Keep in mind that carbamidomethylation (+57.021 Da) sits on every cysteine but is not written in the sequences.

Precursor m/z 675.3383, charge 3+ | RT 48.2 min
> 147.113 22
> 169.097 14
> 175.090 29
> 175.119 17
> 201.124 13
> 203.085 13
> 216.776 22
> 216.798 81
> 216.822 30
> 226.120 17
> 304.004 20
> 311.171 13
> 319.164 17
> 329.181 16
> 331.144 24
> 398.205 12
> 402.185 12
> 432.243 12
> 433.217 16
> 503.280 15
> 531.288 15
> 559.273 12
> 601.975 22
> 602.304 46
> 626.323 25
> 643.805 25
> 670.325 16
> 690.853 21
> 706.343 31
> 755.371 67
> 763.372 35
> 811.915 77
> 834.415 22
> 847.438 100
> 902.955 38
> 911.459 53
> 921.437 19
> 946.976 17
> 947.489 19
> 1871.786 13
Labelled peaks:
| m/z | ion |
|---|---|
| 175.119 | y1 +R |
| 531.288 | y4 +EQV |
| 626.323 | y10 2+ |
| 690.853 | y11 2+ +E |
| 755.371 | y12 2+ +E |
| 811.915 | y13 2+ +L |
| 847.438 | y14 2+ +A |
| 911.459 | y15 2+ +Q |
| 946.976 | y16 2+ +A |
| 203.085 | b2 +MA |
| 331.144 | b3 +Q |
| 402.185 | b4 +A |
| 902.955 | y15-NH3 2+ |
| 175.090 | a2 |
Candidates:
1. MAQALEELRAQHDEQVR | near certain, 99%
Molecular formula: C83H138N28O29S
Bonds covered: 9 of 16
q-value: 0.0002
Taxon: Bos taurus

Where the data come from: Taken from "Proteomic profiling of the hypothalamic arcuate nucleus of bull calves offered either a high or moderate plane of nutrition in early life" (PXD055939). The sample is from Bos taurus. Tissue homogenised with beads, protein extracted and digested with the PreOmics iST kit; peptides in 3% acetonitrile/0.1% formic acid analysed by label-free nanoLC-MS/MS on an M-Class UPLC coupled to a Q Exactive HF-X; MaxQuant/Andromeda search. Sample details: material: hypothalamic arcuate nucleus. Protease used: trypsin. The fragments were produced by HCD.